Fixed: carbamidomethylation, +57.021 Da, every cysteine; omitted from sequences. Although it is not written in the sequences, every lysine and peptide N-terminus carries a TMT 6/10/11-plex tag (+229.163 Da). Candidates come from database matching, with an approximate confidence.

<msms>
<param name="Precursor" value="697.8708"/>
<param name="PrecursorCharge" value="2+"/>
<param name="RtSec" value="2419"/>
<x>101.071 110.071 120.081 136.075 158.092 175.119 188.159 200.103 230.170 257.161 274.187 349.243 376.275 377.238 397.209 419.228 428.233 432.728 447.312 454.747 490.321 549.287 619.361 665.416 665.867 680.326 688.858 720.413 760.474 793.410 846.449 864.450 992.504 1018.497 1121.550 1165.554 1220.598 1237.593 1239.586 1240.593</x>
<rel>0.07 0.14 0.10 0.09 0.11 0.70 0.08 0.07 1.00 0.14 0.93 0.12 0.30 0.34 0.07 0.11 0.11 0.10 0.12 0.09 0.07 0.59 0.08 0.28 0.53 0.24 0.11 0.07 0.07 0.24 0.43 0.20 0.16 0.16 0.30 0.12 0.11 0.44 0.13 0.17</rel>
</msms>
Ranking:
  FGDMLAQEVR, 99%
Mods: only the fixed ones; Chemical formula: C58[13C]4H100N15[15N]O18S; Precursor mass error: +3.1 ppm; Bond coverage: 8 of 9; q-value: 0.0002; From protein: Uncharacterized protein (DQK91_14595, A0A6P1ZHZ6); Residues: 29-38
Fragment ions:
y1 +R: 175.119
y2 +V: 274.187
y7: 846.449
y9 +GD: 1018.497
b1 +F: 377.238
b3 +GD: 549.287
b4 +M: 680.326
b5 +L: 793.410
b6 +A: 864.450
b7 +Q: 992.504
b8 +E: 1121.550
y1-NH3: 158.092
y2-NH3: 257.161
a1: 349.243
parent-H2O^2: 688.858
internal-AQ: 200.103
immonium Q: 101.071
immonium F: 120.081
tag ion: 230.170

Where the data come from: Sample source (organism): Oceanidesulfovibrio marinus. Proteins were digested with trypsin. Instrument: Q Exactive Plus, HCD.